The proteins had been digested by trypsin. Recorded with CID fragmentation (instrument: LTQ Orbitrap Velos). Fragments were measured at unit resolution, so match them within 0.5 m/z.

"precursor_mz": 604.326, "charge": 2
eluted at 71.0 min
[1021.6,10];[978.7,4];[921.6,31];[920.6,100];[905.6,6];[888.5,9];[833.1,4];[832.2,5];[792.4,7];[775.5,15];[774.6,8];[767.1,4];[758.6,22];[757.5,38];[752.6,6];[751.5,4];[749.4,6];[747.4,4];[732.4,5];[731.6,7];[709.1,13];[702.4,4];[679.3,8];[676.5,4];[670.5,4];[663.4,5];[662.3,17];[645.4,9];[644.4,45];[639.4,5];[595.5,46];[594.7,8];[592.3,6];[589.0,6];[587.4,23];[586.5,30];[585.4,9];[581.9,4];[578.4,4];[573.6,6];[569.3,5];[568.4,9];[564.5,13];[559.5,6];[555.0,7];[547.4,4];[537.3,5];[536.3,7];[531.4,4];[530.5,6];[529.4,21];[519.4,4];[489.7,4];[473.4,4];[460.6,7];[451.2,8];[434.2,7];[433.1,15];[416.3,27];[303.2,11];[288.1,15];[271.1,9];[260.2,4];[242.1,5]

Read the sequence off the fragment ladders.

Since the precursor at m/z 604.326 has charge 2+, its neutral mass is 1206.637 Da.

y series read C-terminus first; origin at water plus a proton (19.018):
y2 303.2: +284.2 = a gap that may be F + H, or H + M(+15.99), or K/Q + R (this step gives no order)
y3 416.3: +113.1 = L/I
y4 529.4: +113.1 = L/I
y5 644.4: +115.0 = D
y6 757.5: +113.1 = L/I
y7 920.6: +163.1 = Y
y8 1021.6: +101.0 = T
Remainder from the last y ion to MH+: 186.0 = W

From the N-terminus, the b series, with one proton (1.007) as its origin:
b2 288.1: +287.1 = a gap that may be C(+71.04) + L/I, or M + R, or T + W (this step gives no order)
b3 451.2: +163.1 = Y
b4 564.5: +113.3 = L/I
b5 679.3: +114.8 = D
b6 792.4: +113.1 = L/I
b7 905.6: +113.2 = L/I
Last b ion to MH+ minus water: 284.0 = a gap that may be F + H, or H + M(+15.99), or K/Q + R (this step gives no order)

Together the steps give WTYLDLL<gap 284.2>, with each open stretch written as its mass. L is written for L/I.

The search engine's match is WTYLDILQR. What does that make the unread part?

284.2: QR, 284.160 by calculation
Whole peptide: calculated 1206.640 Da, measured 1206.637.

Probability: 99%
Marked peaks: 260.2 a2 | 288.1 b2 | 303.2 y2 | 416.3 y3 | 433.1 b3-H2O | 451.2 b3 | 529.4 y4 | 530.5 y4 13C | 536.3 a4 | 564.5 b4 | 595.5 precursor-H2O++ | 644.4 y5 | 645.4 y5 13C | 679.3 b5 | 757.5 y6 | 758.6 y6 13C | 792.4 b6 | 905.6 b7 | 920.6 y7 | 921.6 y7 13C | 1021.6 y8